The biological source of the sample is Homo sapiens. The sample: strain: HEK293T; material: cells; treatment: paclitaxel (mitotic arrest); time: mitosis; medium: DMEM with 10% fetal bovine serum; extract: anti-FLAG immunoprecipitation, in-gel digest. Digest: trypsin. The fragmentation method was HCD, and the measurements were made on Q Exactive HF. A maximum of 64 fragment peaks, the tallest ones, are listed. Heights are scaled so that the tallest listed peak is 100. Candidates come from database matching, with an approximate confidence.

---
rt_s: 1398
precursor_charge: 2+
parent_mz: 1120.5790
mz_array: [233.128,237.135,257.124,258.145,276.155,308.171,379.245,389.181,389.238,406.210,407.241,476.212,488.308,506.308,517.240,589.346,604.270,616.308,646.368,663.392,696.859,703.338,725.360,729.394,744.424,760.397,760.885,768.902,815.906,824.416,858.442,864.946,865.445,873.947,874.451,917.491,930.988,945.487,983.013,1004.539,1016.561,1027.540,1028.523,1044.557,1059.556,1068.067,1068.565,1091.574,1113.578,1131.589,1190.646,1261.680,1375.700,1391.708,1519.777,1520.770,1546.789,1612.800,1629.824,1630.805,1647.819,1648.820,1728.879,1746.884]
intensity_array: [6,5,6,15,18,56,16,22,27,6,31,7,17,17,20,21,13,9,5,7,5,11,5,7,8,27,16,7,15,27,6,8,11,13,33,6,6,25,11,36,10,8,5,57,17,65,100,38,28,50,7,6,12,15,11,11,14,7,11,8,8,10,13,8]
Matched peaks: 276.155 y2 +EK; 389.238 y3 +I; 488.308 y4 +V; 744.424 y6 +QQ; 1004.539 y8 +PY; 1091.574 y9 +S; 1190.646 y10 +V; 1261.680 y11 +A; 1546.789 y14 +GNN; 308.171 b3 +LGH; 407.241 b4 +V; 506.308 b5 +V; 865.445 b8 +M(+57.02)GN; 983.013 b18(2+); 258.145 y2-H2O; 379.245 a4; 389.181 internal-PYQ; 476.212 internal-SPYQ; 517.240 internal-PYQQ; 616.308 internal-PYQQV; 729.394 internal-PYQQVI
Peptide candidates: {"LGHVVM(+57.02)GNNAVSPYQQVIEK": "75%"}
Measured neutral mass: 2239.143 Da